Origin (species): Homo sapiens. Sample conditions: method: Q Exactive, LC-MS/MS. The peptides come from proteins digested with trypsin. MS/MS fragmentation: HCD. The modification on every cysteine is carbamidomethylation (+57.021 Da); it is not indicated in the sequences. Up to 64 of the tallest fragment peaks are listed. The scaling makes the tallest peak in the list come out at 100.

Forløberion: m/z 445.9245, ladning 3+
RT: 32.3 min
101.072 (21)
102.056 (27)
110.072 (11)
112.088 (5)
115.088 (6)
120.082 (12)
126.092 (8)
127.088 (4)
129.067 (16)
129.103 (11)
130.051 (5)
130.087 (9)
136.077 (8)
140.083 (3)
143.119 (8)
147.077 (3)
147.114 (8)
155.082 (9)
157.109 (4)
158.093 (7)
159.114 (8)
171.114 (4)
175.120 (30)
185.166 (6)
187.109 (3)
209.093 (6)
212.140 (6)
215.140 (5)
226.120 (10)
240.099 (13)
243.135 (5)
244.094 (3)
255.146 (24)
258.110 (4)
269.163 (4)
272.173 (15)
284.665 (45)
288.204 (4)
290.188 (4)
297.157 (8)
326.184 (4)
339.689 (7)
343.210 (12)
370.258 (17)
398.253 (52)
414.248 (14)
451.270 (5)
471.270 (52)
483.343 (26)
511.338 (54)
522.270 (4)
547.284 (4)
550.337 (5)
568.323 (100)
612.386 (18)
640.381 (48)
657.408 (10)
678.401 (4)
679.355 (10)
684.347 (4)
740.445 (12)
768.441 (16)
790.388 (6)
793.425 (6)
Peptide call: RAGLLEQPGAAPR (0.99)
Monoisotopic mass: 1334.7419 Da; Precursor error: +7.3 ppm; Share of listed intensity explained: 79%; Protein: Glycolipid transfer protein domain-containing protein 2 (GLTPD2, A6NH11); Protein positions: 160-172; Measured neutral mass: 1334.752 Da
Matched peaks: imm Q 101.072; imm E 102.056; imm R-NH3 112.088; int. PG-CO 127.088; int. AG 129.067; int. GL-CO 143.119; int. PG 155.082; y1-H2O 157.109; y1-NH3 158.093; int. GL 171.114; y1 175.120; int. LE-CO 215.140; int. QP 226.120; int. EQ-H2O 240.099; int. LE 243.135; y2-NH3 255.146; int. EQ 258.110; y2 272.173; y6++ 284.665; int. PGAA 297.157; y3-NH3 326.184; y3 343.210; a4 370.258; b4 398.253; y4 414.248; y5 471.270; a5 483.343; b5 511.338; y6 568.323; a6 612.386; b6 640.381; y7-NH3 679.355; a7 740.445; b7 768.441